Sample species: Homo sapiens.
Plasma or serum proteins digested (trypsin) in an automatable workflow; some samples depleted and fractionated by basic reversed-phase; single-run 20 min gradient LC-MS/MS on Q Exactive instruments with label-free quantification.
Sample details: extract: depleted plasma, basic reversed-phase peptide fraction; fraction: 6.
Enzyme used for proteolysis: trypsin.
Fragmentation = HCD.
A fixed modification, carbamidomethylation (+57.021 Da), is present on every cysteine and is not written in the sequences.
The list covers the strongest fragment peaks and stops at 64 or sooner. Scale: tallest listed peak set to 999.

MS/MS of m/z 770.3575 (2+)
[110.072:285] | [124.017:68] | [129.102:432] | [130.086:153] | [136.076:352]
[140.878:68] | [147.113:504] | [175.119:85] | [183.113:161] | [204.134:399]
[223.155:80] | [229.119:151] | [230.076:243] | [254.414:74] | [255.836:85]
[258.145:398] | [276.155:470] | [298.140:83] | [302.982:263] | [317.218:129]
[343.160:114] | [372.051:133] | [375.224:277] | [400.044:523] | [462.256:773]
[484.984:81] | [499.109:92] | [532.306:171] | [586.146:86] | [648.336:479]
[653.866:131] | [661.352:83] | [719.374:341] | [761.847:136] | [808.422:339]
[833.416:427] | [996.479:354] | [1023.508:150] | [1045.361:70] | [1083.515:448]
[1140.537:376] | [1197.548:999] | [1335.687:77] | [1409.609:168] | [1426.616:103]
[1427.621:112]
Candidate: LN[Deamidated]NGGSYNAWSVEK (confidence 98%)
Chemical formula: C67H98N18O24 | Error: +0.2 ppm | Share of listed intensity explained: 68% | Bond coverage: 13 of 13 | Protein match: Coagulation factor V (F5, P12259) | Residues: 1939-1952 | Species: Homo sapiens | Residues the ladder does not order: none
Fragment annotation:
* 1197.548 = y11
* 462.256 = y4
* 147.113 = y1
* 648.336 = y5
* 276.155 = y2
* 1083.515 = y9
* 129.102 = y1-H2O
* 833.416 = y7
* 258.145 = y2-H2O
* 1140.537 = y10
* 996.479 = y8
* 136.076 = imm Y
* 719.374 = y6
* 375.224 = y3
* 230.076 = int. N[Deamidated]N
* 1409.609 = y13-NH3
* 130.086 = y1-NH3
* 229.119 = b2
* 761.847 = p-NH3^2
* 343.160 = b3
* 1427.621 = y13 iso1
* 1426.616 = y13